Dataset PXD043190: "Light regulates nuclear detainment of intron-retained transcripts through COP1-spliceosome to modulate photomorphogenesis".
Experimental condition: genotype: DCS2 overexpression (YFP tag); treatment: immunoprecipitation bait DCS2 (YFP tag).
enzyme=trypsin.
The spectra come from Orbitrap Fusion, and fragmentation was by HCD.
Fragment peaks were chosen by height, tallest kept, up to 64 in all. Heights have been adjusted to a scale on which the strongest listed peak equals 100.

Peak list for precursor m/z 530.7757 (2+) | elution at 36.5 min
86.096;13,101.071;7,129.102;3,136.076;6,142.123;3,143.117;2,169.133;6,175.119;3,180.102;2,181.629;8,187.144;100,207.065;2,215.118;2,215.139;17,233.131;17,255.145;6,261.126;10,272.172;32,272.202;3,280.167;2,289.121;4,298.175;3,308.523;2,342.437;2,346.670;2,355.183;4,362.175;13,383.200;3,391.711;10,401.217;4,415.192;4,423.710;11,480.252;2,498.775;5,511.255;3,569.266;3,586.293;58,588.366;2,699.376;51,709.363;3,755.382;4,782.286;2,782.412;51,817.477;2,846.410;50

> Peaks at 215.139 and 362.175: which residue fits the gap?
The residue mass of methionine (M) with oxidation is 147.035, which matches the gap of 147.036.

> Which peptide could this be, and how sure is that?
TIM[Oxidation]LGQEPR
Confidence: very high

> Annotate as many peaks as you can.
imm. L/I = 86.096; imm. Q = 101.071; y_1 = 175.119; a_2 = 187.144; b_2 = 215.139; internal-IM[Oxidation]-28 = 233.131; y_2-17 = 255.145; internal-IM[Oxidation] = 261.126; y_2 = 272.172; b_3-64 = 298.175; b_3 = 362.175; y_3-18 = 383.200; y_7-64^2+ = 391.711; y_3 = 401.217; y_7^2+ = 423.710; y_8^2+ = 480.252; precursor-64^2+ = 498.775; y_5-17 = 569.266; y_5 = 586.293; y_6 = 699.376; y_7-64 = 782.412; y_7 = 846.410

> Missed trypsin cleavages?
None present.

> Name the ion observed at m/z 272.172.
The signal at m/z 272.172 corresponds to y_2, namely the last 2 residues (PR), charge 1+.

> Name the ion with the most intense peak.
At m/z 187.144: a_2, corresponding to the first 2 residues (TI), charge 1+, minus CO.

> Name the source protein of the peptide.
26S proteasome non-ATPase regulatory subunit 14 homolog (RPN11, Q9LT08), residues 166 to 174; number of other genes with the same peptide: 1.